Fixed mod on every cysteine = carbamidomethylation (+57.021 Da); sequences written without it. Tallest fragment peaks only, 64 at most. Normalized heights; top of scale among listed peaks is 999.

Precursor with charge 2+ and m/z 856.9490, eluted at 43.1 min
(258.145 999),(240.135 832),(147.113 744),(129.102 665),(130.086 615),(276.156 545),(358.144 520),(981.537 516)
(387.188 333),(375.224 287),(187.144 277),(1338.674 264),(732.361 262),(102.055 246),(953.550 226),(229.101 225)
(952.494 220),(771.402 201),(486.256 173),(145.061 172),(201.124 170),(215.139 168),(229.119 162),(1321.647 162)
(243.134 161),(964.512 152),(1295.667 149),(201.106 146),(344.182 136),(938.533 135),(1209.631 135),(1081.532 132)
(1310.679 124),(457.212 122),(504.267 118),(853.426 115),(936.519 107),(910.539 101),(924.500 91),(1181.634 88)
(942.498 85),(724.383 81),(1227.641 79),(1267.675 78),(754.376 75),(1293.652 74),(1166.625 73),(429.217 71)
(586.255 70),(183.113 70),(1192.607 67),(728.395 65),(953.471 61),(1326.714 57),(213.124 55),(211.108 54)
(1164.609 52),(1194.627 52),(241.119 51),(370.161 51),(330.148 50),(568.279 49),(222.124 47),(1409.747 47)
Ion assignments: 147.113: y1 +K; 276.156: y2 +E; 375.224: y3 +V; 504.267: y4 +E; 732.361: y6 +PM; 942.498: y8 +PL; 1227.641: y10 +ER; 1326.714: y11 +V; 145.061: b1 +(carb)-T; 258.145: b2 +L; 387.188: b3 +E; 486.256: b4 +V; 771.402: b6 +ER; 981.537: b8 +PL; 1209.631: b10 +PM; 1338.674: b11 +E; 129.102: y1-18; 130.086: y1-17; 240.135: b2-18; 754.376: b6-17; 964.512: b8-17; 1192.607: b10-17; 1321.647: b11-17; 1181.634: a10; 1310.679: a11; 201.106: int. PM-28; 201.124: int. EV-28; 211.108: int. EV-18; 215.139: int. LE-28; 229.101: int. PM; 229.119: int. EV; 243.134: int. LE; 358.144: int. PME; 457.212: int. PMEV; 568.279: int. PLPME; 586.255: int. PMEVE; 102.055: immonium E
Proposed peptides:
  (carb)-TLEVERPLPMEVEK - 99%
PTMs: carbamylation on the N-terminus
Formula: C74H125N19O25S
Precursor error: +1.2 ppm
Explained intensity: 79%
From protein: Hepatoma-derived growth factor (HDGF, P51858)
Species: Homo sapiens
Order not fixed by the main ion series: E5-R6, P7-L8, P9-M10

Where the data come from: Material from Homo sapiens was analysed. Sample details: clinical group: histologically normal; time: adult; material: monocytes; extract: basic reversed-phase peptide fractionation; method: basic reversed-phase fractionation, LTQ Orbitrap Velos; fraction: 16. The experiment used HCD for fragmentation.